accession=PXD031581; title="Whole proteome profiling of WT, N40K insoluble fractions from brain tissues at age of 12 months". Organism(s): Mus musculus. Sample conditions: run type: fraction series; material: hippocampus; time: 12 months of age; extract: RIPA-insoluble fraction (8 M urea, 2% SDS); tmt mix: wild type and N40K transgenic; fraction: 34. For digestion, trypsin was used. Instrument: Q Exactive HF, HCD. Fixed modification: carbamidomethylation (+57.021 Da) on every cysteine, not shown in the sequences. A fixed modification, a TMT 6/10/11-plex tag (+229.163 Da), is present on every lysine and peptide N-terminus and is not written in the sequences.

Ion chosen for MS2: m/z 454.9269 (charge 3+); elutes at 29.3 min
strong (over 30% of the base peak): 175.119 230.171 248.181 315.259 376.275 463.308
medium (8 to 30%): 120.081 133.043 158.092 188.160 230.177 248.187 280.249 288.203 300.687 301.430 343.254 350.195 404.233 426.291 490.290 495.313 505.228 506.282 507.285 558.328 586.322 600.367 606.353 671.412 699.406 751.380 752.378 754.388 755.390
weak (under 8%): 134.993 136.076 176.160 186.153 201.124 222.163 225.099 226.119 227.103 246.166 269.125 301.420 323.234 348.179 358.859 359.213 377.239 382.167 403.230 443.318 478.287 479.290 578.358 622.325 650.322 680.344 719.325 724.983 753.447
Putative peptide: IM(+15.99)CLHSK
How sure: 98%
Molecular formula: C53[13C]8H105N13[15N]2O15S2
Calculated mass: 1361.7565 Da
Mass error: +1.7 ppm
Bonds covered: 6 of 6
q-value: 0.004
Source protein: Calcium/calmodulin-dependent protein kinase kinase 2 (Camkk2, Q8C078)
Taxon: Mus musculus
Identified fragments: 376.275: y1 +K; 463.308: y2 +S; 600.367: y3 +H; 300.687: y3²⁺; 343.254: b1 +I; 490.290: b2 +M(+15.99); 650.322: b3 +C; 426.291: b2-CH4SO; 586.322: b3-CH4SO; 699.406: b4-CH4SO; 315.259: a1; 622.325: a3; 133.043: C(cam) immonium; 230.171: whole tag